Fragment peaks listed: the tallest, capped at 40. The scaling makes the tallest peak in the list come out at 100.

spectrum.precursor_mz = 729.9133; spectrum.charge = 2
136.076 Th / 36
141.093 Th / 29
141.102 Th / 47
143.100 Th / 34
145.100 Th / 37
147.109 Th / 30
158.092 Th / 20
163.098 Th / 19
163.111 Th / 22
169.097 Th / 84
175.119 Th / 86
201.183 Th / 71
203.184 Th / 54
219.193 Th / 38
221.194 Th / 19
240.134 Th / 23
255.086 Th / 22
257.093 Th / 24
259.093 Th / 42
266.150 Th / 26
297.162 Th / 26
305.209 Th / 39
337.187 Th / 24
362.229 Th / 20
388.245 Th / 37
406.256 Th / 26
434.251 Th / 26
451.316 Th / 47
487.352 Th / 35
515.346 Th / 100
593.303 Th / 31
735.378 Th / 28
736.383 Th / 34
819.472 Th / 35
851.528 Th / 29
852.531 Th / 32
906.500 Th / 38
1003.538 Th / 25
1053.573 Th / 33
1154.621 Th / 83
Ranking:
#1 (itraq8)-TFSPTYGLLR | 90%
Mass error: -4.4 ppm | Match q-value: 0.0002 | Protein's organism: Homo sapiens | Measured neutral mass: 1457.812 Da | Order not shown by the fragments: P4-L9
Fragment ions: {"136.076": "Imm-Y", "158.092": "y1-NH3", "175.119": "y1", "406.256": "b1", "819.472": "y7", "906.500": "y8", "1053.573": "y9"}

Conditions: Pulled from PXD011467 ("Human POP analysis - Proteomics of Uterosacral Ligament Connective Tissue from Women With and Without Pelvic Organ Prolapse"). Origin (species): Homo sapiens. Recorded for this sample: material: uterosacral ligament connective tissue. The sample was digested using trypsin. Instrument = Q Exactive.